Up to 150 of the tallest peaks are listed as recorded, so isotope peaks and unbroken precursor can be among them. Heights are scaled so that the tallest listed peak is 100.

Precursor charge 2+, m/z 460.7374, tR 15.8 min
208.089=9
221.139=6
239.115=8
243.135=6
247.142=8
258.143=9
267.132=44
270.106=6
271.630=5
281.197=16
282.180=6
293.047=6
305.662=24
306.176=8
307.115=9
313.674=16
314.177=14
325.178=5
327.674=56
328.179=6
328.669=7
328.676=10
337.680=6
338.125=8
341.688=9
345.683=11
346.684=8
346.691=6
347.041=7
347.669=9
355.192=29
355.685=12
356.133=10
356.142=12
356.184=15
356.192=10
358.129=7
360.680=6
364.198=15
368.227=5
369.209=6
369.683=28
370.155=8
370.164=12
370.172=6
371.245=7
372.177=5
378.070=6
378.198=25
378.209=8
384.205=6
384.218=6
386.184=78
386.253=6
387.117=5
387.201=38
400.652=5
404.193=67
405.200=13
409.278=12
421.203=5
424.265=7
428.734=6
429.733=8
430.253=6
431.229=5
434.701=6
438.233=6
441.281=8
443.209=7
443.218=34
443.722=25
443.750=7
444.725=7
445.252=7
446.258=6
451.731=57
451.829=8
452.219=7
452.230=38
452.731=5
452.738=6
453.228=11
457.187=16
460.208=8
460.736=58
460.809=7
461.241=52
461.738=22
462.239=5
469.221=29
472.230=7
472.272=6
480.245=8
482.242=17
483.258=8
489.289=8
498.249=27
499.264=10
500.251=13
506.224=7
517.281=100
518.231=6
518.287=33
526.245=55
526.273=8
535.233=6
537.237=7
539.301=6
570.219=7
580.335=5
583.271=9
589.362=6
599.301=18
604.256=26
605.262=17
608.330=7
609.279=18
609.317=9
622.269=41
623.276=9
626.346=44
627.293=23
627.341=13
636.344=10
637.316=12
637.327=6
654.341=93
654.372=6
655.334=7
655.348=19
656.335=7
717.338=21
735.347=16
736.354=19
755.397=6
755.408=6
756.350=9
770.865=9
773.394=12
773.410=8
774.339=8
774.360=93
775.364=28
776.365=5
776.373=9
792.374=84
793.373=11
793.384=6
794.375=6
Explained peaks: int(HT) 239.12; int(GLS) 258.14; y2 267.13; b3-H2O 281.20; b3-NH3 282.18; b6²⁺ 327.67; b6²⁺ iso1 328.18; int(SMH) 356.14; b4-H2O 368.23; b4-NH3 369.21; b7-NH3²⁺ 369.68; int(MHT) 370.16; b7²⁺ 378.20; y3-H2O 386.18; y3 404.19; y3 iso1 405.20; prec-H2O²⁺ 451.73; prec-NH3²⁺ 452.22; prec-H2O²⁺ iso1 452.23; prec-H2O²⁺ iso2 452.73; int(SMHT) 457.19; prec²⁺ 460.74; prec²⁺ iso1 461.24; prec²⁺ iso2 461.74; prec²⁺ iso3 462.24; int(LSMH) 469.22; a5 489.29; b5-H2O 499.26; b5-NH3 500.25; b5 517.28; b5 iso1 518.29; y4 535.23; y5-H2O 604.26; y5-H2O iso1 605.26; y5 622.27; y5 iso1 623.28; a6 626.35; b6-NH3 637.32; b6 654.34; b6 iso1 655.35; y6-H2O 717.34; y6 735.35; b7 755.40; y7-H2O 774.36; y7-H2O iso1 775.36; y7-H2O iso2 776.37; y7-H2O iso2 776.37; y7 792.37; y7 iso1 793.37; y7 iso1 793.38; y7 iso2 794.38
Candidate peptides:
1. KGLSMHTF (prob. 99%)
Molecular formula: C41H65N11O11S
Monoisotopic mass: 919.4586 Da
Error: +1.8 ppm
Intensity explained: 58%
Backbone bonds with an ion: 7 of 7
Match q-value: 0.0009
Observed mass: 919.460 Da

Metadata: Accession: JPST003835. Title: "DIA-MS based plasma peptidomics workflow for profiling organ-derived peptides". Source organism: Mus musculus. Sample conditions: material: plasma; extract: endogenous peptide extract. Measurement was carried out with no protease digestion. Spectrometer: timsTOF HT.